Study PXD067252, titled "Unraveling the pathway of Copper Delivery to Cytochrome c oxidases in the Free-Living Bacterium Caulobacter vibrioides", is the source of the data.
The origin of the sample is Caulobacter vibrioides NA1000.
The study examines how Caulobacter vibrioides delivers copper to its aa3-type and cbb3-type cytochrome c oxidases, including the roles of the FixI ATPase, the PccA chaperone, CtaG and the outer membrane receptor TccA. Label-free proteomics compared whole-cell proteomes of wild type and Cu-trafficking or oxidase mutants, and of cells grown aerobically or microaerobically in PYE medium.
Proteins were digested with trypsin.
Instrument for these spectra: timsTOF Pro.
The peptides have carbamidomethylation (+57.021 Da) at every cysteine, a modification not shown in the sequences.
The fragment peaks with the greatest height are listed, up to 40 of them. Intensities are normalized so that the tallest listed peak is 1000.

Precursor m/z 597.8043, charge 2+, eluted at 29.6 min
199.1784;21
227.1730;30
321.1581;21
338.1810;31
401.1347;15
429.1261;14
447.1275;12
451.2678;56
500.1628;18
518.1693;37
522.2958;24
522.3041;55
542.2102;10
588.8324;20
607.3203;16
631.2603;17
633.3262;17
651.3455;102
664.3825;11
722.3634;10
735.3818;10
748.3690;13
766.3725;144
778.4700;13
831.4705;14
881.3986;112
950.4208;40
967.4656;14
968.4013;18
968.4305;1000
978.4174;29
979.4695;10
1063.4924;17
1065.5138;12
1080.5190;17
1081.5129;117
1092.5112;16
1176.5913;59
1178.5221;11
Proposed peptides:
* LISDDEALYR (99%)
Calculated monoisotopic mass: 1193.5928 Da
Mass error: +1.0 ppm
Share of listed intensity explained: 78%
Bonds covered: 8 of 9
Neutral mass: 1193.594 Da
Peptide ends: one end was not made by the enzyme
Matched peaks: a2 199.1784, b2 227.1730, y2-NH3 321.1581, y2 338.1810, y3 451.2678, y4 522.3041, y5 651.3455, y6 766.3725, y7 881.3986, y8-H2O 950.4208, y8 968.4305, y9 1081.5129